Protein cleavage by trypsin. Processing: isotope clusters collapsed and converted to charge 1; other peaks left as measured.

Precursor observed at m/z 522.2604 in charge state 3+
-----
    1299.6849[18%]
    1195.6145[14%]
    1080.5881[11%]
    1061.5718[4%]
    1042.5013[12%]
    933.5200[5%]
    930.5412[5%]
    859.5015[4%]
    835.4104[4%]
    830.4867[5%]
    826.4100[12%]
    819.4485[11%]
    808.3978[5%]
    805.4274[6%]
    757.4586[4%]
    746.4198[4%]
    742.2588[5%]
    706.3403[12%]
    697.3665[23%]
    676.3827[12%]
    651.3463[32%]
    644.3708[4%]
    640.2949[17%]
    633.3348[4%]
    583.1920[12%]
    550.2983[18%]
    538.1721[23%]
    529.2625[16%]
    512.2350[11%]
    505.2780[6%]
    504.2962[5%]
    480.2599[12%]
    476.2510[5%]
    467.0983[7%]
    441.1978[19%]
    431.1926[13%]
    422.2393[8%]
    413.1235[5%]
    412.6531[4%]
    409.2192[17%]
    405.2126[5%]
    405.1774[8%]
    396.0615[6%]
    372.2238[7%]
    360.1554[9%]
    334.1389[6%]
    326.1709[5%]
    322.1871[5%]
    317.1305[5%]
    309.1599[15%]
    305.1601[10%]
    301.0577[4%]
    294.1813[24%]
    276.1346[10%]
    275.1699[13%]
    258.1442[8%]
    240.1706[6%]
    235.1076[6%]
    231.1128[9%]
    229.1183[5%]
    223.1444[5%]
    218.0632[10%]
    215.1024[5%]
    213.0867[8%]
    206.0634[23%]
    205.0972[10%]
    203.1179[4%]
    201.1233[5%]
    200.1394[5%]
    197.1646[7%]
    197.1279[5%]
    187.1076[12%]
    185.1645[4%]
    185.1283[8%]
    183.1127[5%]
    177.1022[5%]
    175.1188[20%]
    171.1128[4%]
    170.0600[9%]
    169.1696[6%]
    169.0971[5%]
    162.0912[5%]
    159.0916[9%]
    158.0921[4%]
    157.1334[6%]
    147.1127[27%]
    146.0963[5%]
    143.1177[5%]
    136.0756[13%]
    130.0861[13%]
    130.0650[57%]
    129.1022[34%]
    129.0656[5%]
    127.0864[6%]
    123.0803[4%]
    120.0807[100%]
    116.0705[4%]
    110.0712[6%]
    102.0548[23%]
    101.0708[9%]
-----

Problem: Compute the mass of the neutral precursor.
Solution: Neutral mass = 3 × (m/z − 1.00728) = 1563.759 Da.

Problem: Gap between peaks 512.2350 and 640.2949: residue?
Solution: Delta = 128.0599; match: glutamine (Q) (residue mass 128.0586).

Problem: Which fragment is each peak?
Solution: 147.1127 y1 +K; 275.1699 y2 +Q; 422.2393 y3 +F; 550.2983 y5 +GA; 697.3665 y6 +F; 826.4100 y7 +E; 213.0867 b2 +PD; 326.1709 b3 +L; 441.1978 b4 +D; 512.2350 b5 +A; 640.2949 b6 +Q; 129.1022 y1-H2O; 130.0861 y1-NH3; 258.1442 y2-NH3; 405.2126 y3-NH3; 476.2510 y4-NH3; 808.3978 y7-H2O; 276.1346 internal FGA; 334.1389 internal EFG; 405.1774 internal EFGA; 101.0708 Q immonium; 102.0548 E immonium; 120.0807 F immonium

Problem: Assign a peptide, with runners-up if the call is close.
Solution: {"PDLDAQVEFGAFQK": "99%"}

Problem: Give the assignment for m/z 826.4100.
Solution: The identity of the m/z 826.4100 peak is y7: the last 7 residues (EFGAFQK), charge 1+.

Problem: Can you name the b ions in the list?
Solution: b2, b3, b4, b5 and b6.

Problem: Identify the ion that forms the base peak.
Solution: You are looking at F immonium at m/z 120.0807, which corresponds to the immonium ion of phenylalanine.

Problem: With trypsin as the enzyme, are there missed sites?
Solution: There are none.